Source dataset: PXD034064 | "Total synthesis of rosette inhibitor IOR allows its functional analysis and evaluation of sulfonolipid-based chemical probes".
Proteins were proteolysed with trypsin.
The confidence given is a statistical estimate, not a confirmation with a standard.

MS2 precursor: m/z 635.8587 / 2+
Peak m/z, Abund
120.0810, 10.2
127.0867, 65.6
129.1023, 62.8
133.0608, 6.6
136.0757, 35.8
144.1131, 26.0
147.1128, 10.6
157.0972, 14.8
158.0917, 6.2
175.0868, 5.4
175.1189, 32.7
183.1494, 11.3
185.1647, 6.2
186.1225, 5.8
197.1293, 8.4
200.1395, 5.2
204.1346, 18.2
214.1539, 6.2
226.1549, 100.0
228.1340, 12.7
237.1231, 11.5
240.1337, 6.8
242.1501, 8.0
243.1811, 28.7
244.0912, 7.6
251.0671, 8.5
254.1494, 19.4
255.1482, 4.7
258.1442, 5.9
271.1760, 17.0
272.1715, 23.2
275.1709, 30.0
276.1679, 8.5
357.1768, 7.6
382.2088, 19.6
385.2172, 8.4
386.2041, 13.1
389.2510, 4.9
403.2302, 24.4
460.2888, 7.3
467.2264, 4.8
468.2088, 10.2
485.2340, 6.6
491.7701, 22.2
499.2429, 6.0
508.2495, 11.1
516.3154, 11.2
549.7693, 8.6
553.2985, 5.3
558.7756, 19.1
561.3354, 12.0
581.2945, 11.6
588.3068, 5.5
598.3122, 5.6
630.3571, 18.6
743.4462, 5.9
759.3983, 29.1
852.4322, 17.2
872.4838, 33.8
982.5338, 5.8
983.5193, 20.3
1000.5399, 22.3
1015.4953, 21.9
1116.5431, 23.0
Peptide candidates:
  K[Carbamyl]VQLENIQAGK (probable)
Modified residues: carbamylation on K1; Calculated mass: 1269.7041 Da; Precursor mass error: -1.0 ppm; Bond coverage: 9 of 10; Protein: T-complex protein 1 subunit gamma (PTSG_06459, F2UFV4); Location: 13-23; Protein's organism: Salpingoeca rosetta; Neutral mass: 1269.703 Da; Residues the ladder does not order: K1-V2
Assigned peaks: 129.1023 y1-18; 872.4838 y8; 275.1709 y3; 759.3983 y7; 243.1811 a2; 144.1131 a1; 403.2302 y4; 1000.5399 y9; 491.7701 y9-18(2+); 983.5193 y9-17; 382.2088 b3-17; 254.1494 b2-17; 630.3571 y6; 204.1346 y2; 271.1760 b2; 386.2041 y4-17; 516.3154 y5; 147.1128 y1; 385.2172 y4-18; 357.1768 int LEN; 485.2340 int QLEN; 258.1442 y3-17; 186.1225 y2-18; 982.5338 y9-18